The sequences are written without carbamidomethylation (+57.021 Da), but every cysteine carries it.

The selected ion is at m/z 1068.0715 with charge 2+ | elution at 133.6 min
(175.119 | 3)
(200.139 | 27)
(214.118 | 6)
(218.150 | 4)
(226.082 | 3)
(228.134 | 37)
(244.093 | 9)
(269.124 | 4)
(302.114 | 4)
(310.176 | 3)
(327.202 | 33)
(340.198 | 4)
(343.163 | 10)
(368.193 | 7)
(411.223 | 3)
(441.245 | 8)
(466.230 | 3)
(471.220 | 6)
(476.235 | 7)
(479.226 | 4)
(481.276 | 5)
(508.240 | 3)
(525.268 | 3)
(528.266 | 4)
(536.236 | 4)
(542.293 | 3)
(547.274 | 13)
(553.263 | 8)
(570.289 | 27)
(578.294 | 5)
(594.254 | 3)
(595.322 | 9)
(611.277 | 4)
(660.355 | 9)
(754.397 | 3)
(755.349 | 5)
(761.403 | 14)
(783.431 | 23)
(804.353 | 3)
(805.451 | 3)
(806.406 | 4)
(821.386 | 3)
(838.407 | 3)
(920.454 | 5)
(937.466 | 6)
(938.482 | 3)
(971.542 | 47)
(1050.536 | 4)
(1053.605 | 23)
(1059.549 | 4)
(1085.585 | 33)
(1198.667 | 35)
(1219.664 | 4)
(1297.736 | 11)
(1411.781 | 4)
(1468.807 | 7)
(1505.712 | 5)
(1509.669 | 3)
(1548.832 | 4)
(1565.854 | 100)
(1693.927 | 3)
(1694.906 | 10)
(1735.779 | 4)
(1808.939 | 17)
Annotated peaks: 200.139 a2, 214.118 internal VN, 218.150 y2, 226.082 internal NE-H2O, 228.134 b2, 244.093 internal NE, 269.124 internal PGN, 310.176 b3-NH3, 327.202 b3, 343.163 internal VNE, 368.193 internal PGNV, 441.245 b4, 476.235 y4, 481.276 internal PGNVI, 542.293 a5, 547.274 y5, 553.263 b5-NH3, 570.289 b5, 595.322 internal PGNVIN, 660.355 y6, 761.403 y7, 783.431 y15²⁺, 821.386 b8-NH3, 838.407 b8, 920.454 b9-NH3, 937.466 b9, 971.542 y9, 1059.549 parent-NH3²⁺, 1085.585 y10, 1198.667 y11, 1297.736 y12, 1411.781 y13, 1468.807 y14, 1548.832 y15-NH3, 1565.854 y15, 1694.906 y16, 1808.939 y17
ID: NLVNEPGNVINPITLAEEAK
Estimated probability: 0.99
Mods: none | Molecular formula: C93H155N25O32 | Calculated mass: 2134.1270 Da | Mass error: +0.7 ppm | Backbone bonds with an ion: 15 of 19 | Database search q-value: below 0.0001 | Neutral mass: 2134.128 Da | Residues whose order the peaks leave open: N1-L2, P12-I13, A19-K20

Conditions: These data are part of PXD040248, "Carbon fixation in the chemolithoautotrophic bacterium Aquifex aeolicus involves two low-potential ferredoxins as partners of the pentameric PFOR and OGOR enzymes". organism=Aquifex aeolicus. The sample: strain: VF5; material: cells; medium: SME mineral medium with thiosulfate under H2/CO2; time: late exponential phase; extract: total protein extract (5% SDS), S-Trap digestion. The peptides come from proteins digested with trypsin. Which instrument and fragmentation? Q Exactive and HCD.